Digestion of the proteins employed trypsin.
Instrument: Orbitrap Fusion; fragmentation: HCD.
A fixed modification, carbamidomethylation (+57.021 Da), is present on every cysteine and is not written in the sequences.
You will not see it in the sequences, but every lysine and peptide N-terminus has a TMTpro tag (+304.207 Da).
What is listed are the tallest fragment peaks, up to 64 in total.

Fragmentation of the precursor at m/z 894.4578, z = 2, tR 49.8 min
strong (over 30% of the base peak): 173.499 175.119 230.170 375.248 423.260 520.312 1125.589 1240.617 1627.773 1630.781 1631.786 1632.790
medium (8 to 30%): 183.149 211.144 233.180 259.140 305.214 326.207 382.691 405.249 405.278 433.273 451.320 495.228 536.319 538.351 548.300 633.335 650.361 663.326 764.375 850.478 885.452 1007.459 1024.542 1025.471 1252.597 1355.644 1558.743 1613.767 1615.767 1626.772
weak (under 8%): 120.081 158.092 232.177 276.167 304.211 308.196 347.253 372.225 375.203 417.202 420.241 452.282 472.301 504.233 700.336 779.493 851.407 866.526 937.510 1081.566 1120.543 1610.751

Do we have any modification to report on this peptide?
Negative.

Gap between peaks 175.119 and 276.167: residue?
The match is threonine (T): gap 101.048, residue mass 101.048.

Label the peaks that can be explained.
175.119 [y1 +R] | 276.167 [y2 +T] | 536.319 [y4 +FL] | 650.361 [y5 +N] | 850.478 [y7 +SI] | 937.510 [y8 +S] | 1024.542 [y9 +S] | 1125.589 [y10 +T] | 1240.617 [y11 +D] | 1355.644 [y12 +D] | 433.273 [b1 +Q] | 548.300 [b2 +D] | 663.326 [b3 +D] | 764.375 [b4 +T] | 851.407 [b5 +S] | 1025.471 [b7 +SS] | 1252.597 [b9 +IN] | 158.092 [y1-NH3] | 259.140 [y2-NH3] | 372.225 [y3-NH3] | 633.335 [y5-NH3] | 1007.459 [b7-H2O] | 1120.543 [b8-H2O] | 405.278 [a1] | 885.452 [precursor-H2O++] | 375.203 [INF internal] | 120.081 [imm(F)] | 305.214 [cleaved tag]

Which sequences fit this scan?
1. QDDTSSSINFLTR (99%)